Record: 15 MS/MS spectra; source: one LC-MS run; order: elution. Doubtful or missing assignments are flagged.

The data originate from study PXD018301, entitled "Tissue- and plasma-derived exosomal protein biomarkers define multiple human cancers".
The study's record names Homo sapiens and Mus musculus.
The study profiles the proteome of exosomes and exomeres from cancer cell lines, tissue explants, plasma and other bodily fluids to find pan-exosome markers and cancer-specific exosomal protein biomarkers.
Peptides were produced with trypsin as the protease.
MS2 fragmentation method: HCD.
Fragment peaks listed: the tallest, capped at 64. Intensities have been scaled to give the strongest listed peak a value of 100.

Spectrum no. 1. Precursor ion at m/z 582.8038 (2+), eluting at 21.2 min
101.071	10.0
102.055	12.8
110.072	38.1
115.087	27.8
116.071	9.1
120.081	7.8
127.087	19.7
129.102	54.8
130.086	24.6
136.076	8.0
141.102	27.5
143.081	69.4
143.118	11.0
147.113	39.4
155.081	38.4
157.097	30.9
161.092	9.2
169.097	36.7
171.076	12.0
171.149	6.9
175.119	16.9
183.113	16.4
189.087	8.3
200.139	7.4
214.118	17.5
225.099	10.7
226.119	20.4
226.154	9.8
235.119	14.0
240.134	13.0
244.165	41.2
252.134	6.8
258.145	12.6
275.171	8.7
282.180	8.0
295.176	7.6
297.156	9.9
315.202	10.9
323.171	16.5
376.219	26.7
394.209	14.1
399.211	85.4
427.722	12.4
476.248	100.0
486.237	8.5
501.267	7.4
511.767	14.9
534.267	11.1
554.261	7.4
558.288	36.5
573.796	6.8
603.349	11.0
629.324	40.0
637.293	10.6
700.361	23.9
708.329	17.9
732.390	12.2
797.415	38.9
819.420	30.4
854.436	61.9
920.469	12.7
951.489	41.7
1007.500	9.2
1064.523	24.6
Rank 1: AAAPGPAAGGEAPK
Reliability: 99%
Alternative assignments: none close
Formula: C50H81N15O17
Termini: one end was not made by the enzyme
Assigned peaks:
102.055 immonium E
115.087 a2
127.087 PG-CO internal
129.102 y1-H2O
130.086 y1-NH3
141.102 AP-CO internal
143.081 b2
147.113 y1
155.081 PG internal
169.097 AP internal
214.118 b3
226.119 APG internal
226.154 y2-H2O
240.134 AAP internal
244.165 y2
252.134 PGP internal
297.156 AAPG internal
315.202 y3
323.171 APGP internal
394.209 PGPAA internal
399.211 y9(2+)
427.722 y10(2+)
476.248 y11(2+)
501.267 y5
511.767 y12(2+)
558.288 y6
573.796 precursor-H2O(2+)
629.324 y7
700.361 y8
797.415 y9
854.436 y10
951.489 y11

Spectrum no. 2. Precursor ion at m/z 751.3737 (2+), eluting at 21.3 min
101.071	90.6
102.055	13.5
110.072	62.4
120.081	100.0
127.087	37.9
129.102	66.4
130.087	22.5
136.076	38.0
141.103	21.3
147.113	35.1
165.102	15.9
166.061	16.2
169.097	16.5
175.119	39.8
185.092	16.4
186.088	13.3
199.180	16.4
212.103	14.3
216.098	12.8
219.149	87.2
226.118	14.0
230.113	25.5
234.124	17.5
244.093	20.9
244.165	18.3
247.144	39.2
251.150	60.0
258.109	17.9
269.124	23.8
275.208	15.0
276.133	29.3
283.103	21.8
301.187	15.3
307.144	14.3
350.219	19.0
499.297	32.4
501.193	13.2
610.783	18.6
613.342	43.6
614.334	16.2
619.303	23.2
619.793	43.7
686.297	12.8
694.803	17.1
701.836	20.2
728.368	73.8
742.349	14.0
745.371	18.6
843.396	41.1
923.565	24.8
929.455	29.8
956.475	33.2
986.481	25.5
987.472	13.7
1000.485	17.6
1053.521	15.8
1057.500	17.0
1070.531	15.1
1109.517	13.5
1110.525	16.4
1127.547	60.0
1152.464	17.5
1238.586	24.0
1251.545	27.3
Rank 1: VFQGNLDN[+0.9840]NSHKK
Reliability: 90%
Alternative assignments: VFQGNLDNN[+0.9840]SHKK (10%)
Formula: C64H100N20O22
Assigned peaks (first sequence):
101.071 immonium Q
110.072 immonium H
120.081 immonium F
129.102 y1-H2O
130.087 y1-NH3
147.113 y1
186.088 QG internal
219.149 a2
247.144 b2
275.208 y2
276.133 FQ internal
499.297 y4
613.342 y5
619.303 y11-H2O(2+)
619.793 y11-NH3(2+)
701.836 y12(2+)
728.368 y6
843.396 y7
956.475 y8
1070.531 y9
1110.525 y10-NH3
1127.547 y10
1238.586 y11-NH3

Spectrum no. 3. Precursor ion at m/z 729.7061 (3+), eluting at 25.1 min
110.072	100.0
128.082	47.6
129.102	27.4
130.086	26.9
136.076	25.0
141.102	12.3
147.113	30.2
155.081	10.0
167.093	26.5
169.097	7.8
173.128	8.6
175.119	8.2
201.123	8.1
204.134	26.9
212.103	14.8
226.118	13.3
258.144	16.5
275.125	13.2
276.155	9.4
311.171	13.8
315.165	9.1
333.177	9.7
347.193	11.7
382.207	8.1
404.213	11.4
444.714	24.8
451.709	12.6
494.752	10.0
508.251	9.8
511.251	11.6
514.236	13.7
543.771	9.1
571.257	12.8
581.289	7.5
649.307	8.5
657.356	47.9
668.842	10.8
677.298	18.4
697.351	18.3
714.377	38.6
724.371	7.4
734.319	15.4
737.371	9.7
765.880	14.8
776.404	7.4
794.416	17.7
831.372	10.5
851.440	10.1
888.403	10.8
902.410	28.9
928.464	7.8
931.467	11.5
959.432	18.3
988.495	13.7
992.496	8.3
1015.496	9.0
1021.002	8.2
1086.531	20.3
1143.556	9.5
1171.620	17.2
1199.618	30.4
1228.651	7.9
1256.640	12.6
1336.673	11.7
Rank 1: unassigned

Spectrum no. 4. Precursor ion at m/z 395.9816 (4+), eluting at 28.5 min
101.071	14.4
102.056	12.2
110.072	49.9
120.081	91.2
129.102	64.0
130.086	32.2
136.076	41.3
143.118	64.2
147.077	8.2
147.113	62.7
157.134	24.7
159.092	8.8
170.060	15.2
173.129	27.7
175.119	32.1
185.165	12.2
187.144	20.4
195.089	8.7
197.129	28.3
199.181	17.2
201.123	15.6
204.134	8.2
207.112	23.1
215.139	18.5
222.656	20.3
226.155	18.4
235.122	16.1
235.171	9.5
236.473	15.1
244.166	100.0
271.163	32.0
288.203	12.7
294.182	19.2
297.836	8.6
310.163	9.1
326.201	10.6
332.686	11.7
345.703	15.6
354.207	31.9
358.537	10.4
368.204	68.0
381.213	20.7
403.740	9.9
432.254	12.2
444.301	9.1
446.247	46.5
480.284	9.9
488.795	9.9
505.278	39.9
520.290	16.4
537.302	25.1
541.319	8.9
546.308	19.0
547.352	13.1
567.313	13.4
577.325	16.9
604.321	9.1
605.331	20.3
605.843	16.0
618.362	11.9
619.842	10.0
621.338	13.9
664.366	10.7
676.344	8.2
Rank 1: RLRN[+0.9840]GHVGISFVPK
Reliability: 98%
Alternative assignments: none close
Formula: C71H117N23O18
Assigned peaks:
110.072 immonium H
120.081 immonium F
129.102 y1-H2O
130.086 y1-NH3
147.113 y1
226.155 y2-H2O
244.166 y2
271.163 b4(2+)
297.836 b8(3+)
368.204 b6(2+)
446.247 b8(2+)
537.302 b10-H2O(2+)
541.319 b4
546.308 b10(2+)
619.842 b11(2+)

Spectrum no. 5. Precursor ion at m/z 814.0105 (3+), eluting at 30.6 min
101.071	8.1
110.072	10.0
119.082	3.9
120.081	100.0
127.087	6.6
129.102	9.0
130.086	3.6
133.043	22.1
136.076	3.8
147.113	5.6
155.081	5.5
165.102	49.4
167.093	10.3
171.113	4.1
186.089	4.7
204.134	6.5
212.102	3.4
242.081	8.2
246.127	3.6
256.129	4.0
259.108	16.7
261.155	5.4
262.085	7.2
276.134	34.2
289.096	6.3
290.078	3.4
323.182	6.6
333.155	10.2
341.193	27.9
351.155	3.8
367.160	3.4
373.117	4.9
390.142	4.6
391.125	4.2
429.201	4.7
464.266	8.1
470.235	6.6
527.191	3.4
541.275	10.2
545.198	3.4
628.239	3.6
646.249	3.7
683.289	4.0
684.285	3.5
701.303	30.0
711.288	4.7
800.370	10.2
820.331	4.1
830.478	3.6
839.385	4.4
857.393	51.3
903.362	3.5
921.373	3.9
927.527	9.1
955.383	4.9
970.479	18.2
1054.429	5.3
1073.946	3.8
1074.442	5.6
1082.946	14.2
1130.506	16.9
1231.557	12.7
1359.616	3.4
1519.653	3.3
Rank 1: FQGPTC[+57.0215]ETC[+57.0215]QTC[+57.0215]LGVC[+57.0215]AEH[+57.0215]K
Reliability: 75%
Alternative assignments: none close
Assigned peaks:
101.071 immonium Q
110.072 immonium H
120.081 immonium F
127.087 GP-CO internal
129.102 y1-H2O
130.086 y1-NH3
133.043 immonium C(cam)
147.113 y1
155.081 GP internal
171.113 LG internal
256.129 GPT internal
259.108 b2-NH3
262.085 TC[+57.0215] internal
276.134 b2
289.096 C[+57.0215]Q internal
290.078 C[+57.0215]E internal
323.182 y2-H2O
333.155 b3
341.193 y2
351.155 y5(2+)
373.117 TC[+57.0215]E-H2O internal
390.142 TC[+57.0215]Q internal
391.125 TC[+57.0215]E internal
429.201 y7(2+)
470.235 y3
541.275 y4
683.289 y5-H2O
701.303 y5
800.370 y6
820.331 b7
839.385 y7-H2O
857.393 y7
903.362 b8-H2O
921.373 b8
955.383 y15(2+)
970.479 y8
1054.429 y17(2+)
1073.946 y18-H2O(2+)
1074.442 y18-NH3(2+)
1082.946 y18(2+)
1130.506 y9
1231.557 y10
1359.616 y11
1519.653 y12

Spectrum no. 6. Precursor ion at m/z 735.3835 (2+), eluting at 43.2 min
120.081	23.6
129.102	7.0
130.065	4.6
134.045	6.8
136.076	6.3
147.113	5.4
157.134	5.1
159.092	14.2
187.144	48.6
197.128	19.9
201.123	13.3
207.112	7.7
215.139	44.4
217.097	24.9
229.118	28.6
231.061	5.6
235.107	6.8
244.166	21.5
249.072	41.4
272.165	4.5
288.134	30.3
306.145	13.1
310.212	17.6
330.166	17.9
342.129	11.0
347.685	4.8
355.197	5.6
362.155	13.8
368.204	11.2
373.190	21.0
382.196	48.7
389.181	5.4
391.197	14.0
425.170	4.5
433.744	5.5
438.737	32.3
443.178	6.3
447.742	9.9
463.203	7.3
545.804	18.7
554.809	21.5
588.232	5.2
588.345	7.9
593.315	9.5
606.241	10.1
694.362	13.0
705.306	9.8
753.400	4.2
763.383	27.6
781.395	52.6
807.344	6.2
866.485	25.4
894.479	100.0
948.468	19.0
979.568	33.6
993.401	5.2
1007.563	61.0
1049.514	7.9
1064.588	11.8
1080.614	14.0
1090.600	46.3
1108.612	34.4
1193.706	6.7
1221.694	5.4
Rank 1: [+57.0215]-GPRPQTSLLTLDD
Reliability: 60%
Alternative assignments: none close
Assigned peaks:
134.045 y1
187.144 LT-CO internal
197.128 LT-H2O internal
201.123 SL internal
215.139 LT internal
229.118 LD internal
231.061 y2-H2O
249.072 y2
330.166 TLD internal
347.685 b6(2+)
362.155 y3
368.204 b3
382.196 b7-H2O(2+)
391.197 b7(2+)
438.737 b8-H2O(2+)
447.742 b8(2+)
463.203 y4
545.804 b10-H2O(2+)
554.809 b10(2+)
593.315 b5
694.362 b6
753.400 a7
763.383 b7-H2O
781.395 b7
866.485 a8
894.479 b8
979.568 a9
1007.563 b9
1080.614 a10
1090.600 b10-H2O
1108.612 b10
1193.706 a11
1221.694 b11

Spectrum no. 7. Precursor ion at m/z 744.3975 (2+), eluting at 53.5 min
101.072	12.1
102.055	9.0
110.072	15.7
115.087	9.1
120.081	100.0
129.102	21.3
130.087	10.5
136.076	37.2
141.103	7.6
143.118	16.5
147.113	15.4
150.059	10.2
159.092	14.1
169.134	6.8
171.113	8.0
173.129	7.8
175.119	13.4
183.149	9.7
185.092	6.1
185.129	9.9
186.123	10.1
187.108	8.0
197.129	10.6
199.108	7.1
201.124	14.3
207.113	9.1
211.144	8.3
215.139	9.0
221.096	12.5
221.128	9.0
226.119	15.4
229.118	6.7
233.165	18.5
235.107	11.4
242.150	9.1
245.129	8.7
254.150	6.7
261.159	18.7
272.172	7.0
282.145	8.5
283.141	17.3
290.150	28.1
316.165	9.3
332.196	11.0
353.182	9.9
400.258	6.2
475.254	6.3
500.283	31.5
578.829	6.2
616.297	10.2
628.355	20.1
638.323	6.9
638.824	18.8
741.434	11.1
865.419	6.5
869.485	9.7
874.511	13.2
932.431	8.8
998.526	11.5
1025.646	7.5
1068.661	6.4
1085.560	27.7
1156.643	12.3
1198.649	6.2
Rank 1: AAFLSEQLQPLS[+27.9949]R
Reliability: 45%
Alternative assignments: none close
Assigned peaks:
101.072 immonium Q
102.055 immonium E
115.087 a2
120.081 immonium F
175.119 y1
290.150 b3
332.196 AFL internal
500.283 y4
869.485 y7
998.526 y8
1085.560 b10
1198.649 b11

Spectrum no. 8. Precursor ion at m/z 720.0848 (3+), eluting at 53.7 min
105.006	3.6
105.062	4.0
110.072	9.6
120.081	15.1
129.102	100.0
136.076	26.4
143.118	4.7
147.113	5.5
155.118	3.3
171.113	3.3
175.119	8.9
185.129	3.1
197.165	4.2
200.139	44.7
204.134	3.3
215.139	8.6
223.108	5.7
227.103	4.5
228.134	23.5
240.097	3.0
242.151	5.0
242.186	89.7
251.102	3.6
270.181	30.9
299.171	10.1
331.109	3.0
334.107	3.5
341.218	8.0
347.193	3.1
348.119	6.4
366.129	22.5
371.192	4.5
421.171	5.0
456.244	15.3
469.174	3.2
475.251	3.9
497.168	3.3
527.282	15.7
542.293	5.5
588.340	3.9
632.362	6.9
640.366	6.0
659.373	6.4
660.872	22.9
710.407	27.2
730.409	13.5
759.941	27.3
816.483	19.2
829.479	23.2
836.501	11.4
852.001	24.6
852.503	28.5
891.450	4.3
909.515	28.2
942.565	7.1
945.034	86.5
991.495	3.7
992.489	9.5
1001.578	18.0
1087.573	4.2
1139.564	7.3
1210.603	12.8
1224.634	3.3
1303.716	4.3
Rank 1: [+57.0215]-VLADALVVGPSSRPPPGLSLR
Reliability: 85%
Alternative assignments: none close
Formula: C96H164N28O28
Assigned peaks:
129.102 a1
143.118 GL-CO internal
171.113 GL internal
175.119 y1
185.129 LA internal
242.186 a2
270.181 b2
341.218 b3
371.192 LADA internal
456.244 b4
527.282 b5
632.362 y12(2+)
640.366 b6
660.872 y13(2+)
710.407 b14(2+)
759.941 y15(2+)
816.483 y16(2+)
836.501 y8
852.001 y17(2+)
852.503 y17(2+) isotope
909.515 y18(2+)
945.034 y19(2+)
1001.578 y20(2+)
1303.716 y13-NH3

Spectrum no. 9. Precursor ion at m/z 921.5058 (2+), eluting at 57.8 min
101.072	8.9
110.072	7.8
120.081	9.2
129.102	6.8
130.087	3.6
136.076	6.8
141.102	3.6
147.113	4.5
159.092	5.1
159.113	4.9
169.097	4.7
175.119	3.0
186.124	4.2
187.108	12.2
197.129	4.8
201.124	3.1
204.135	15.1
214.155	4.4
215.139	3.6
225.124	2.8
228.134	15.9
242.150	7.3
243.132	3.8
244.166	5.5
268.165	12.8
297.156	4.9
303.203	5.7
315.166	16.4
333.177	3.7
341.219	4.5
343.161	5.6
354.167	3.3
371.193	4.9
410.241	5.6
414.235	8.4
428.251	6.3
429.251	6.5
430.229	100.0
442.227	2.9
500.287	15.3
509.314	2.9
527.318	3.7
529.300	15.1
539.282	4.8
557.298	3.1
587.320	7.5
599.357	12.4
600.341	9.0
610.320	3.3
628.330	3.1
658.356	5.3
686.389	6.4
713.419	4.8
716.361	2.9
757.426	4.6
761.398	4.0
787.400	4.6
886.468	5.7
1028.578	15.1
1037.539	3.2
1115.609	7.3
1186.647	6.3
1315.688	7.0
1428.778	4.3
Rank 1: VSVQLEASPAFLAVPE[+57.0215]K
Reliability: 65%
Alternative assignments: VSVQLEASPAFLAVPEK[+57.0215] (5%)
Assigned peaks (first sequence):
101.072 immonium Q
120.081 immonium F
129.102 y1-H2O
130.087 y1-NH3
147.113 y1
159.113 a2
169.097 b2-H2O
187.108 b2
197.129 VP internal
214.155 QL-CO internal
215.139 LE-CO internal
225.124 LE-H2O internal
228.134 VQ internal
242.150 QL internal
243.132 LE internal
268.165 b3-H2O
315.166 y2-H2O
333.177 y2
341.219 VQL internal
371.193 QLE internal
414.235 b4
428.251 SVQL internal
429.251 PAFL internal
430.229 y3
442.227 QLEA internal
500.287 PAFLA internal
509.314 b5-H2O
527.318 b5
529.300 y4
599.357 PAFLAV internal
600.341 y5
713.419 y6
1028.578 y9
1115.609 y10
1186.647 y11
1315.688 y12
1428.778 y13

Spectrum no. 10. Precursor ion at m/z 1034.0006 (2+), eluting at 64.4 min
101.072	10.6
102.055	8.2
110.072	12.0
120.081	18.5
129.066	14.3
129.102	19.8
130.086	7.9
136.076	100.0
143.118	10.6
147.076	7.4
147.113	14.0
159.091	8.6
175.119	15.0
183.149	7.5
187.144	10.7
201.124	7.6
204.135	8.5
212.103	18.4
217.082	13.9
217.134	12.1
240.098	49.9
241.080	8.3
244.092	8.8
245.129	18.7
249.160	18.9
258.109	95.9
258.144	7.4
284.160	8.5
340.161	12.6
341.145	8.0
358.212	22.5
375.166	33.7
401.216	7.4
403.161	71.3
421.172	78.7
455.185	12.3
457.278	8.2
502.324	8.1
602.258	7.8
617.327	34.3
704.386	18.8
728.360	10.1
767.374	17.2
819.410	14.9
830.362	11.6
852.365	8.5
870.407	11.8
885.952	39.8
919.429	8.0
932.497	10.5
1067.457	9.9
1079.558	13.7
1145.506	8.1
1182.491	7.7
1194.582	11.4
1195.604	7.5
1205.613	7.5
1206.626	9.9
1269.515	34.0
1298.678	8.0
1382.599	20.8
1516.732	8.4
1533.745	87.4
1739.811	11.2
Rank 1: EQYVPNQEFIN[+0.9840]SDLLEK
Reliability: 99%
Alternative assignments: none close
Formula: C92H139N21O33
Assigned peaks:
101.072 immonium Q
102.055 a1
120.081 immonium F
129.102 y1-H2O
130.086 y1-NH3
136.076 immonium Y
147.113 y1
212.103 PN internal
240.098 b2-H2O
241.080 b2-NH3
258.109 b2
258.144 y2-H2O
340.161 PNQ internal
403.161 b3-H2O
421.172 b3
502.324 y4
704.386 y6
819.410 y7
932.497 y8
1079.558 y9

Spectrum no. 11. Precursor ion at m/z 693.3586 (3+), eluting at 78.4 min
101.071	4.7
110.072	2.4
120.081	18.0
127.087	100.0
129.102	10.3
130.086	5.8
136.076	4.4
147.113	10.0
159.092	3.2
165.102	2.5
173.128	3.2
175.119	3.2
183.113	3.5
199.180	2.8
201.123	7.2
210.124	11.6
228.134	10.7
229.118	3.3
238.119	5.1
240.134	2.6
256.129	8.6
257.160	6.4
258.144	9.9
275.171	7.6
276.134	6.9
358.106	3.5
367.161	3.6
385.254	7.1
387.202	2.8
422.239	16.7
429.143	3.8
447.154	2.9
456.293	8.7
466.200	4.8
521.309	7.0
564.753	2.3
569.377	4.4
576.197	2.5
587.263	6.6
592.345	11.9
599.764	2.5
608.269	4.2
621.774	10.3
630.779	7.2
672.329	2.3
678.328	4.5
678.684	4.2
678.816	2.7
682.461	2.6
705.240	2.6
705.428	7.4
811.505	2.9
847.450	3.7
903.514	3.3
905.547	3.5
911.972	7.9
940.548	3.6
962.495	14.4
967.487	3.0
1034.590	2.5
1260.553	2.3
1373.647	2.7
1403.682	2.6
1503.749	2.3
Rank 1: [+57.0215]-PTETERC[+57.0215]IESLIAVFQK
Reliability: 85%
Alternative assignments: none close
Formula: C90H148N24O30S
Assigned peaks:
101.071 immonium Q
120.081 immonium F
127.087 a1
129.102 y1-H2O
130.086 y1-NH3
147.113 y1
173.128 SL-CO internal
183.113 SL-H2O internal
201.123 SL internal
228.134 a2
238.119 b2-H2O
256.129 b2
257.160 y2-H2O
258.144 y2-NH3
275.171 y2
276.134 FQ internal
367.161 b3-H2O
422.239 y3
466.200 b7(2+)
521.309 y4
587.263 b9(2+)
592.345 y5
621.774 b10-H2O(2+)
630.779 b10(2+)
705.428 y6
847.450 y14(2+)
905.547 y8
911.972 y15(2+)
962.495 y16(2+)
1034.590 y9
1260.553 b10
1373.647 b11

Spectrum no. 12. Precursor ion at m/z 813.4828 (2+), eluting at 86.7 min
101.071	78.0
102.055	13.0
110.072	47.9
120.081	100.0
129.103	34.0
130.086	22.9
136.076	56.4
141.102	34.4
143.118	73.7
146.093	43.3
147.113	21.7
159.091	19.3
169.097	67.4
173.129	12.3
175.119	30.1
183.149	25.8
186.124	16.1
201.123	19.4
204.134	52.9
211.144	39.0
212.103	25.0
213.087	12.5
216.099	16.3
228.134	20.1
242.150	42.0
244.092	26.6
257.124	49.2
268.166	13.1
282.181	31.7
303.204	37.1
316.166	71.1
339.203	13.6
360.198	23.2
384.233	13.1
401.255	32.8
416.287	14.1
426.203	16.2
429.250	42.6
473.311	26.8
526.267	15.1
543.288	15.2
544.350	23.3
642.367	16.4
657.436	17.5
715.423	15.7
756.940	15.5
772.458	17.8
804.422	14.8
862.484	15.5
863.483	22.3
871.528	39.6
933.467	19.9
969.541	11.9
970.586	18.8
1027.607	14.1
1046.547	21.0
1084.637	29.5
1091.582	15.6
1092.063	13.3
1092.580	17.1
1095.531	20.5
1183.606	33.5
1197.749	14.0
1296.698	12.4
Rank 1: no peptide assigned

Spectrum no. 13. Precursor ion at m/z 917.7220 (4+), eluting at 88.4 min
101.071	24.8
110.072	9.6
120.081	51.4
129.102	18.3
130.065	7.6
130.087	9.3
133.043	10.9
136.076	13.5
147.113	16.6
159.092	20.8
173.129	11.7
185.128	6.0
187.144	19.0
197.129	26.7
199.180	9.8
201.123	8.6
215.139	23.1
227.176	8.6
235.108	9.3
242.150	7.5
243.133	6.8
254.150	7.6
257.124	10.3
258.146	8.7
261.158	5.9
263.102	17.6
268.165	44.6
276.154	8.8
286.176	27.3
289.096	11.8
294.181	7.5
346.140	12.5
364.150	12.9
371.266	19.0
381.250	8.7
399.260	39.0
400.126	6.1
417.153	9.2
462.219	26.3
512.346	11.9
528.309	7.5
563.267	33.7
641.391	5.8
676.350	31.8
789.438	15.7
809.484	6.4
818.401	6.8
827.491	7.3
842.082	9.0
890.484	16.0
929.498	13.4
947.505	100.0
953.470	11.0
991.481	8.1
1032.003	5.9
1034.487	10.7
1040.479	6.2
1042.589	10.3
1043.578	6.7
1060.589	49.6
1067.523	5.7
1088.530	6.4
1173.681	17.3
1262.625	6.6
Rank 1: no peptide assigned

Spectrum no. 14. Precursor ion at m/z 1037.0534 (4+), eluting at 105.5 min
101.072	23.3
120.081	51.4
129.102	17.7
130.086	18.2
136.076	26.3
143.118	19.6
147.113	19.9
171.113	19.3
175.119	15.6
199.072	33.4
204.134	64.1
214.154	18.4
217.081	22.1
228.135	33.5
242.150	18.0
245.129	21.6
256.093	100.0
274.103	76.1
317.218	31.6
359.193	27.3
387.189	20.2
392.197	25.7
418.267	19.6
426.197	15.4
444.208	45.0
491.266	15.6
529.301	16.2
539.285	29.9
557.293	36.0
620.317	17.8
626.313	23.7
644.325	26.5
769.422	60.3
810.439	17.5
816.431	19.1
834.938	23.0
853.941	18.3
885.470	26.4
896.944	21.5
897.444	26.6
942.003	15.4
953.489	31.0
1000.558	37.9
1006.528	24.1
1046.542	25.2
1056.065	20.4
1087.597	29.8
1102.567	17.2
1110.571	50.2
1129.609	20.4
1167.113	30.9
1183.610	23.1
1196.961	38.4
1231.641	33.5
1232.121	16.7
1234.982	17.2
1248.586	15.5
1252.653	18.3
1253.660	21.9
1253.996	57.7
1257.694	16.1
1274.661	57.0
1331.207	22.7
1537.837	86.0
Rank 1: unidentified

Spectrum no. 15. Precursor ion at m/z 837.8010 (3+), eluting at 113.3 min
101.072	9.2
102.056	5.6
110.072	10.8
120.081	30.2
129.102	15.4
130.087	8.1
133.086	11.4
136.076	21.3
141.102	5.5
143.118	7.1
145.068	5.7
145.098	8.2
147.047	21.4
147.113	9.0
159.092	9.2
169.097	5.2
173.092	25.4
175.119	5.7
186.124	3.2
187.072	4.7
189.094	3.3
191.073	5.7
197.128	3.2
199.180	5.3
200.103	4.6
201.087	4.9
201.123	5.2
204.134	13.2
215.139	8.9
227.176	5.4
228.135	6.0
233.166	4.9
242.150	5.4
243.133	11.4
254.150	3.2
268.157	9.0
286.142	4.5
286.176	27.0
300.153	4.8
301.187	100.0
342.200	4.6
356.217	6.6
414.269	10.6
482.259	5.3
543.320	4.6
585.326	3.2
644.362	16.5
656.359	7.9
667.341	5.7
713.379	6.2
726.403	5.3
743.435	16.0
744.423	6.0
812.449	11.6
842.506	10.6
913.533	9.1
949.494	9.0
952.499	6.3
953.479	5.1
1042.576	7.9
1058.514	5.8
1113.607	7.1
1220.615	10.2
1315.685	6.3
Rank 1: unassigned